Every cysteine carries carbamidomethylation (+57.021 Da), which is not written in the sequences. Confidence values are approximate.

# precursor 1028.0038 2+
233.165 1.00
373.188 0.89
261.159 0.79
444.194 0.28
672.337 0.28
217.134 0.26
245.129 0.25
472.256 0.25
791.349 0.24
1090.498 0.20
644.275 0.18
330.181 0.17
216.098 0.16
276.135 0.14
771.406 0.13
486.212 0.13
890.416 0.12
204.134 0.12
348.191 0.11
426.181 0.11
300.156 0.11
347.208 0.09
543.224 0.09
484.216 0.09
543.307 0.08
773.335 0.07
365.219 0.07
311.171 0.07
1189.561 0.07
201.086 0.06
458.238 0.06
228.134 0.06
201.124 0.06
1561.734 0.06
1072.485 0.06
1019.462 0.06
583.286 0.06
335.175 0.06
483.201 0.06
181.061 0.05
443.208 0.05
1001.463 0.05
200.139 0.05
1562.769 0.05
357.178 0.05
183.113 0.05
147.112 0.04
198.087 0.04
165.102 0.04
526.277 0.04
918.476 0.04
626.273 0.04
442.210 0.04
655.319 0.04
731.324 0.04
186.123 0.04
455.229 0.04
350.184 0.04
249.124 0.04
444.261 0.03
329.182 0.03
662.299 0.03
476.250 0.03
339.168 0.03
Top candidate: unknown
Precursor neutral mass: 2053.993 Da

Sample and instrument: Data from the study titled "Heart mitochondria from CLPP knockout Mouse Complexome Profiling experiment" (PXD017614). This one is from Mus musculus. Sample details: material: heart mitochondria; extract: digitonin, BN-PAGE gel slices. Enzyme used for proteolysis: trypsin. The data come from Q Exactive. These are deconvoluted peaks, so an ion of higher charge, the precursor included, can appear at its 1+ m/z.